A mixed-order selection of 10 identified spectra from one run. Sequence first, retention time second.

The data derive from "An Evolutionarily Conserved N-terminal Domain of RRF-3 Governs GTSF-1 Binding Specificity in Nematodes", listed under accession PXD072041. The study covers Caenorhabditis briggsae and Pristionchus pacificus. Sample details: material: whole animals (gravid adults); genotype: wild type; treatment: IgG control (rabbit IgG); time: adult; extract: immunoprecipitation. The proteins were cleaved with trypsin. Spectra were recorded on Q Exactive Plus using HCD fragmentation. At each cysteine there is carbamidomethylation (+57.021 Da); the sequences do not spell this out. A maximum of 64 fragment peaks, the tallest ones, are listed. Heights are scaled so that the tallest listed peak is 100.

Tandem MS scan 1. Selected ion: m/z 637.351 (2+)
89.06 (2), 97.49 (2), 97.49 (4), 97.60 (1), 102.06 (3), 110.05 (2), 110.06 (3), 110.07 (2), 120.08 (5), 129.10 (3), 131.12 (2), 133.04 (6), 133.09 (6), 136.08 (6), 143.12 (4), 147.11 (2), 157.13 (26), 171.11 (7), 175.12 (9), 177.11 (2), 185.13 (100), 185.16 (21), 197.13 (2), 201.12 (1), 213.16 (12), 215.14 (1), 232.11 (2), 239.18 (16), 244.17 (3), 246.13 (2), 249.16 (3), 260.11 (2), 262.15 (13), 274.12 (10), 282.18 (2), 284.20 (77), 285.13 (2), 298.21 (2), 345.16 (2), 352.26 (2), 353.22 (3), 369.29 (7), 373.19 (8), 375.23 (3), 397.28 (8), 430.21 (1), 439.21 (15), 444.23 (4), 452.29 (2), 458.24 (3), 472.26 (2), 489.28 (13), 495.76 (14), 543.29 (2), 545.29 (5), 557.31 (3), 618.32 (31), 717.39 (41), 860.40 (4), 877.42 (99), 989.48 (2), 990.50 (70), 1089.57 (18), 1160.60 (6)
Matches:
1) LAVLCVENISR	very high
Assigned peaks: 185.13 b2; 877.42 y7; 284.20 b3; 990.50 y8; 717.39 y6; 618.32 y5; 157.13 a2; 185.16 internal VL-28; 1089.57 y9; 439.21 y7(2+); 495.76 y8(2+); 262.15 y2; 489.28 y4; 213.16 internal VL; 274.12 internal LC; 175.12 y1; 373.19 internal VLC; 397.28 b4; 369.29 a4; 171.11 internal AV; 1160.60 y10; 133.04 Imm-C(cam); 545.29 y9(2+); 143.12 internal AV-28; 860.40 y7-17; 444.23 internal AVLC; 557.31 b5; 375.23 y3; 102.06 Imm-E; 260.11 internal CV; 232.11 internal CV-28; 246.13 internal LC-28; 472.26 y4-17; 201.12 internal IS; 430.21 y7-18(2+)
Elution time: 77.4 minutes

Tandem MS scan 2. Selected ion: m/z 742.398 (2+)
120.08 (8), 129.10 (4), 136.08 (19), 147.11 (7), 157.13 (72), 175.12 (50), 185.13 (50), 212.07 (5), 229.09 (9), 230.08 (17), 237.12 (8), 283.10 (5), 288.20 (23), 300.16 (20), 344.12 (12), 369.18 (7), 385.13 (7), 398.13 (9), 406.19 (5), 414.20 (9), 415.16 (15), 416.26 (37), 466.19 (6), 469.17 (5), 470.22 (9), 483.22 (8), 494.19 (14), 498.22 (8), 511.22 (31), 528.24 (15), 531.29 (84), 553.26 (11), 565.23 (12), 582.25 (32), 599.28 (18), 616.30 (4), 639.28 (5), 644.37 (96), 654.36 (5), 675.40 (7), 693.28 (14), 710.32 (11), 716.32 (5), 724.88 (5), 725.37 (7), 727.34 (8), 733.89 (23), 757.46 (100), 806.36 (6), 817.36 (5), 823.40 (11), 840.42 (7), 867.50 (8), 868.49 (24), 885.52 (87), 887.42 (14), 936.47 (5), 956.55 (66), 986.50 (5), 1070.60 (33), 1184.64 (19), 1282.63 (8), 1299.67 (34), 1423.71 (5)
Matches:
1) ALDNNAQLLDQIR	very high
Assigned peaks: 757.46 y6; 644.37 y5; 885.52 y7; 531.29 y4; 157.13 a2; 956.55 y8; 175.12 y1; 185.13 b2; 416.26 y3; 1299.67 y11; 1070.60 y9; 582.25 b6-17; 511.22 b5-17; 868.49 y7-17; 288.20 y2; 733.89 p-17(2+); 300.16 b3; 1184.64 y10; 599.28 b6; 230.08 internal DN; 415.16 internal DNNA; 528.24 b5; 344.12 internal DNN; 710.32 b7-17; 823.40 b8-17; 414.20 b4; 229.09 internal NN; 1282.63 y11-17; 727.34 b7; 840.42 b8; 936.47 b9-17
Elution time: 77.1 minutes

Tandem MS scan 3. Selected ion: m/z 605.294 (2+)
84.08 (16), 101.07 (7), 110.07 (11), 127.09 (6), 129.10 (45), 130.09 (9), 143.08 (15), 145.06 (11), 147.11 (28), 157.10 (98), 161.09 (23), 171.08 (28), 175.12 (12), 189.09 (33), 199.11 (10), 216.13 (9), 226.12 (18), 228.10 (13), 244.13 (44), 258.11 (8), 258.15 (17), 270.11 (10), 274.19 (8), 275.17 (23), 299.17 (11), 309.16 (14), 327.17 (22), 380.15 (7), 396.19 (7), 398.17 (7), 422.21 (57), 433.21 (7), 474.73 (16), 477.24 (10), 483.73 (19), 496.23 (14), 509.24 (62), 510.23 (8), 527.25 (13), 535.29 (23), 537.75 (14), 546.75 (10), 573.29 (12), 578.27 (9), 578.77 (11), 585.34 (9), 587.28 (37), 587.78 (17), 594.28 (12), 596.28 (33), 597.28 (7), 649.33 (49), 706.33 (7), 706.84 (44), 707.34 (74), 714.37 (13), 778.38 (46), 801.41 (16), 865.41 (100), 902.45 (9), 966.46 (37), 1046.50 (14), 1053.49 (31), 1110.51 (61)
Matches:
1) VGSTSENIM(ox)QK	very high
Assigned peaks: 865.41 y7; 157.10 b2; 1110.51 y10; 422.21 y3; 649.33 y5; 778.38 y6; 129.10 a2; 244.13 b3; 966.46 y8; 189.09 internal ST; 596.28 p-18(2+); 1053.49 y9; 171.08 internal ST-18; 147.11 y1; 161.09 internal ST-28; 535.29 y4; 275.17 y2; 327.17 b4-18; 483.73 y8(2+); 226.12 b3-18; 258.15 y2-17; 801.41 y7-64; 84.08 Imm-K-17; 474.73 y8-18(2+); 527.25 y9(2+); 714.37 y6-64; 573.29 p-64(2+); 145.06 internal GS; 546.75 y10-18(2+); 216.13 a3; 902.45 y8-64; 585.34 y5-64; 130.09 y1-17; 101.07 Imm-Q; 433.21 y7(2+)
Elution time: 22.3 minutes

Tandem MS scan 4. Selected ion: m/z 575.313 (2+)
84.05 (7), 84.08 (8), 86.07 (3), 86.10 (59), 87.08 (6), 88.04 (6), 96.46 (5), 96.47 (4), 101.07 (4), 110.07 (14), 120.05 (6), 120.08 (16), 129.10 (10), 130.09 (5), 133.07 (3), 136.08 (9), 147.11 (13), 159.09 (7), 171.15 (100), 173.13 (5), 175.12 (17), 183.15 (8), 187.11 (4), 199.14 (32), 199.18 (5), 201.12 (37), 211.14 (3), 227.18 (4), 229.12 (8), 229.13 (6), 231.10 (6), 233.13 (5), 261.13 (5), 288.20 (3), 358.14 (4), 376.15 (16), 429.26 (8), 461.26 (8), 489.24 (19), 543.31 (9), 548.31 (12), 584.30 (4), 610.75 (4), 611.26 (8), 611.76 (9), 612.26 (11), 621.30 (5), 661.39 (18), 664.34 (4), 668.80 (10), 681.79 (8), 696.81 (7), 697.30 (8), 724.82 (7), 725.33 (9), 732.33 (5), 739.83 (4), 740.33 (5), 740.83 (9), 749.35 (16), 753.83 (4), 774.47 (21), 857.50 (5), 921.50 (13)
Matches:
1) DLM(ox)LLNSTVK	very high
Assigned peaks: 86.10 Imm-L/I; 201.12 a2; 774.47 y7; 489.24 b4; 661.39 y6; 376.15 b3; 921.50 y8; 147.11 y1; 548.31 y5; 129.10 y1-18; 543.31 p-64(2+); 461.26 y8(2+); 429.26 y8-64(2+); 84.08 Imm-K-17; 229.12 b2; 88.04 a1; 130.09 y1-17; 358.14 b3-18
Elution time: 74.9 minutes

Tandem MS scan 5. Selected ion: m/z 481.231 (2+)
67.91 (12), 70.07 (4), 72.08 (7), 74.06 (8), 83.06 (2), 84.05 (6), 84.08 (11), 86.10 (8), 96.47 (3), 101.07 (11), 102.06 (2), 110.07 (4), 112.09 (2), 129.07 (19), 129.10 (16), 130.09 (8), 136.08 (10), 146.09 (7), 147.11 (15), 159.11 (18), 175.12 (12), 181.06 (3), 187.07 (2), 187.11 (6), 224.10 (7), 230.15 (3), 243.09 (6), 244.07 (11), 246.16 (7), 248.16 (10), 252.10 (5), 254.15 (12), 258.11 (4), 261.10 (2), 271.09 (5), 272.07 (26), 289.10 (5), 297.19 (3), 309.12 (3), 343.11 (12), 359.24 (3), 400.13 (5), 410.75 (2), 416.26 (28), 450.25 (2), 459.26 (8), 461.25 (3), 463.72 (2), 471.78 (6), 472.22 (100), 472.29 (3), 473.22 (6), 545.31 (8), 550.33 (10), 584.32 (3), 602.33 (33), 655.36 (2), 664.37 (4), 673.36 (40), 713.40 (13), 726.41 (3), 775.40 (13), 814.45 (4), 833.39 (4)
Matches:
1) QCAGEGLAR	very high
Assigned peaks: 472.22 p-18(2+); 673.36 y7; 602.33 y6; 416.26 y4; 272.07 b2-17; 129.07 internal AG; 175.12 y1; 343.11 b3-17; 101.07 a1; 545.31 y5; 86.10 Imm-L/I; 246.16 y2; 84.05 Imm-E-18; 400.13 b4-17; 289.10 b2; 271.09 b2-18; 258.11 internal AGE; 833.39 y8; 359.24 y3; 584.32 y6-18; 261.10 a2; 187.07 internal GE; 112.09 Imm-R-17; 655.36 y7-18; 102.06 Imm-E
Elution time: 22.7 minutes

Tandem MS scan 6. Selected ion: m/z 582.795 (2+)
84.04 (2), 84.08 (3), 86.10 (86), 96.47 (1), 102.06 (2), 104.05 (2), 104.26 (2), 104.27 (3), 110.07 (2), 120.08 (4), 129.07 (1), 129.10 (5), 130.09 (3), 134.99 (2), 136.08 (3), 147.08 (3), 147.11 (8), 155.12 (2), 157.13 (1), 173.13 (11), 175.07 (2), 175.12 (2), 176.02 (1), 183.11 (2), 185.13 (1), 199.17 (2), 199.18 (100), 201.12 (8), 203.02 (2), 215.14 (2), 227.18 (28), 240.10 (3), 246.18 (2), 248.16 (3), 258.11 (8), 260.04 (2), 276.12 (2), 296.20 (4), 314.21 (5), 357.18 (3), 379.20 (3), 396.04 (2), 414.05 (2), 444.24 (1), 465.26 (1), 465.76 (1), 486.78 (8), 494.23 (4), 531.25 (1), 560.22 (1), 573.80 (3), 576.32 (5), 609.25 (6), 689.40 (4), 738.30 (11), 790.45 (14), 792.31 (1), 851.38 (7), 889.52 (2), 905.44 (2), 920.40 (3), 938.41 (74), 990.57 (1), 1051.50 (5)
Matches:
1) LISLEDDMTK	very high
Assigned peaks: 199.18 a2; 86.10 Imm-L/I; 938.41 y8; 227.18 b2; 738.30 y6; 173.13 internal IS-28; 201.12 internal IS; 147.11 y1; 851.38 y7; 609.25 y5; 314.21 b3; 1051.50 y9; 129.10 y1-18; 494.23 y4; 296.20 b3-18; 130.09 y1-17; 379.20 y3; 84.08 Imm-K-17; 248.16 y2; 920.40 y8-18; 84.04 Imm-E-18; 104.05 Imm-M; 183.11 internal IS-18; 102.06 Imm-E
Elution time: 69.3 minutes

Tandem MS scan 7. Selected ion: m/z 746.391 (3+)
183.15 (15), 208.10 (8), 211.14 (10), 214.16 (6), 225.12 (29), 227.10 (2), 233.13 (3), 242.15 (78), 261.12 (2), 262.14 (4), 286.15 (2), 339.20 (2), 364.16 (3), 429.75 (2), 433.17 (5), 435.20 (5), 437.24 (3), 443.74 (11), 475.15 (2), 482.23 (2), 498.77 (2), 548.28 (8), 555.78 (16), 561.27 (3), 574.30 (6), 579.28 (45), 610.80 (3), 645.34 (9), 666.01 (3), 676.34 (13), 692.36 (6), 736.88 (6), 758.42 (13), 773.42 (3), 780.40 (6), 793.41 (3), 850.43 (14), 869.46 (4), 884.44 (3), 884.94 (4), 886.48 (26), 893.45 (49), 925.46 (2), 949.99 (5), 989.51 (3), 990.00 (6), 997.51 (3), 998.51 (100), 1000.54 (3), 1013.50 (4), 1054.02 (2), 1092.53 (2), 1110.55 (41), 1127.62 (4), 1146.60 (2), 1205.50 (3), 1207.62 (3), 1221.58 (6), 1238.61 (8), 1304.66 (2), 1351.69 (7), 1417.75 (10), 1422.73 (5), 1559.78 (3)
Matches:
1) IQPLPEHAIQPYGTLPGYDK	very high
Assigned peaks: 998.51 y18(2+); 242.15 b2; 893.45 y16(2+); 579.28 y5; 1110.55 y10; 225.12 b2-17; 886.48 b8; 555.78 y10(2+); 183.15 internal PL-28; 850.43 y8; 676.34 internal PEHAIQ; 443.74 b8(2+); 211.14 internal PL; 645.34 internal PLPEHA; 1238.61 y11; 548.28 internal PEHAI; 1351.69 y12; 990.00 y18-17(2+); 1221.58 y11-17; 574.30 internal PLPEH; 214.16 a2; 780.40 y14(2+); 692.36 y6; 1422.73 y13; 433.17 internal PGYD; 435.20 internal PEHA; 949.99 y17(2+); 1127.62 b10; 1013.50 y9; 884.94 y16-17(2+); 262.14 y2; 869.46 b8-17; 610.80 y11-18(2+); 233.13 internal PY-28; 884.44 y16-18(2+); 989.51 y18-18(2+); 437.24 internal PLPE; 561.27 y5-18; 364.16 internal PEH; 1559.78 y14; 793.41 y7; 666.01 y18(3+); 1054.02 y19-17(2+); 339.20 b3; 227.10 internal PE; 482.23 y4; 261.12 internal PY; 1092.53 y10-18
Elution time: 78.0 minutes

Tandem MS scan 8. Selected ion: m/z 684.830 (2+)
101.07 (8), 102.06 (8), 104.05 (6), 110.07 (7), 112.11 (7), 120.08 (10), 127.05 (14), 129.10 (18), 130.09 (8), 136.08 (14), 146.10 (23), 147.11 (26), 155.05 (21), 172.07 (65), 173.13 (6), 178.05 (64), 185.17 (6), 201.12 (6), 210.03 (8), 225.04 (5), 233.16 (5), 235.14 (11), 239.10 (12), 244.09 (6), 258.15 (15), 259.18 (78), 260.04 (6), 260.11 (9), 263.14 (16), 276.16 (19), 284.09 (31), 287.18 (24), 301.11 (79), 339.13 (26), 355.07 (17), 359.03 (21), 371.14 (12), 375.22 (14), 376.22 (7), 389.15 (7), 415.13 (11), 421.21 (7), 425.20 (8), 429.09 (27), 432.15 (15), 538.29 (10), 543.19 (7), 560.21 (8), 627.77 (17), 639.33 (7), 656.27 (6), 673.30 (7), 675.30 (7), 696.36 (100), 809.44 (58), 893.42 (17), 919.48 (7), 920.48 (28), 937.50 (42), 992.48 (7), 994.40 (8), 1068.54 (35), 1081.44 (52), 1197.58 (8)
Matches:
1) GNEMQIGTYVEK	very high
Assigned peaks: 696.36 y6; 301.11 b3; 172.07 b2; 809.44 y7; 937.50 y8; 1068.54 y9; 284.09 b3-17; 920.48 y8-17; 147.11 y1; 155.05 b2-17; 276.16 y2; 129.10 y1-18; 263.14 internal YV; 432.15 b4; 258.15 y2-18; 375.22 y3; 136.08 Imm-Y; 371.14 internal EMQ-18; 235.14 internal YV-28; 415.13 b4-17; 538.29 y4; 260.11 internal MQ; 102.06 Imm-E; 130.09 y1-17; 101.07 Imm-Q; 1197.58 y10; 560.21 b5; 421.21 internal GTYV; 673.30 b6; 639.33 y5; 389.15 internal EMQ; 543.19 b5-17; 244.09 internal NE; 656.27 b6-17; 104.05 Imm-M
Elution time: 61.8 minutes

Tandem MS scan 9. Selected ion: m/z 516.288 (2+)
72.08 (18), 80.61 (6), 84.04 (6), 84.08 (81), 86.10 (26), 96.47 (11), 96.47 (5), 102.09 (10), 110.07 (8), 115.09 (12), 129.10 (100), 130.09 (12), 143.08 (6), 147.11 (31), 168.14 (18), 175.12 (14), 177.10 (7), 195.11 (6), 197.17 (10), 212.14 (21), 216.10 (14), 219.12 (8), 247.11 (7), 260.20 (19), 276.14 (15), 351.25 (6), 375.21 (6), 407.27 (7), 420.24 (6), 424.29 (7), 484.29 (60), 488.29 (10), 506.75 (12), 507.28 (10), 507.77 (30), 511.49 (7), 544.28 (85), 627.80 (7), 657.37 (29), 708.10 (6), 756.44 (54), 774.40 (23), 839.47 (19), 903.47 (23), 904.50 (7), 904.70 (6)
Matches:
1) KM(ox)VIPSANR	very high
Assigned peaks: 544.28 y5; 84.08 Imm-K-17; 484.29 p-64(2+); 756.44 y7; 507.77 p-17(2+); 657.37 y6; 86.10 Imm-L/I; 903.47 y8; 212.14 b2-64; 839.47 y8-64; 72.08 Imm-V; 276.14 b2; 175.12 y1; 488.29 b4; 507.28 p-18(2+); 424.29 b4-64; 375.21 b3
Elution time: 23.2 minutes

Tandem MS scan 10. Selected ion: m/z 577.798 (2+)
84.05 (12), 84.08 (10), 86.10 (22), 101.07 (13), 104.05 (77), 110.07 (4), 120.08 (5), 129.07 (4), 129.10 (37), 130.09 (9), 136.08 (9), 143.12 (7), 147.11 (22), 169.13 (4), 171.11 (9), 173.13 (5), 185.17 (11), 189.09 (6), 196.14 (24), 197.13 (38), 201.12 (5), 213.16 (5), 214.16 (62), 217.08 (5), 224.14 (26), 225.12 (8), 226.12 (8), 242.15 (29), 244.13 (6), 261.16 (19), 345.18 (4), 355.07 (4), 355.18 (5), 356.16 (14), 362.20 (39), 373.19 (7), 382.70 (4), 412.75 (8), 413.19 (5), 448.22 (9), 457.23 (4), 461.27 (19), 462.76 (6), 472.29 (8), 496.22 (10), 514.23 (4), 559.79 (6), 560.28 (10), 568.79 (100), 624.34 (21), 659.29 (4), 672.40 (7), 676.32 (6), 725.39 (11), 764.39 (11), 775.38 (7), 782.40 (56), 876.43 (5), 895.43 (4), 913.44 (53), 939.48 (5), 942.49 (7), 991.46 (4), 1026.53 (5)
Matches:
1) QLMGTYVTNK	very high
Assigned peaks: 568.79 p-18(2+); 104.05 Imm-M; 214.16 a2; 782.40 y7; 913.44 y8; 362.20 y3; 129.10 y1-18; 242.15 b2; 224.14 b2-18; 86.10 Imm-L/I; 147.11 y1; 624.34 y5; 261.16 y2; 461.27 y4; 356.16 b3-17; 101.07 a1; 84.05 Imm-Q-17; 725.39 y6; 764.39 y7-18; 84.08 Imm-K-17; 448.22 y8-18(2+); 136.08 Imm-Y; 130.09 y1-17; 225.12 b2-17; 373.19 b3; 775.38 b7-18; 244.13 y2-17; 676.32 b6-18; 201.12 internal VT; 413.19 b4-17; 173.13 internal VT-28; 1026.53 y9; 355.18 b3-18; 876.43 b8-18; 514.23 b5-17; 457.23 y8(2+); 991.46 b9-17; 382.70 y7-18(2+); 895.43 y8-18; 345.18 y3-17
Elution time: 50.3 minutes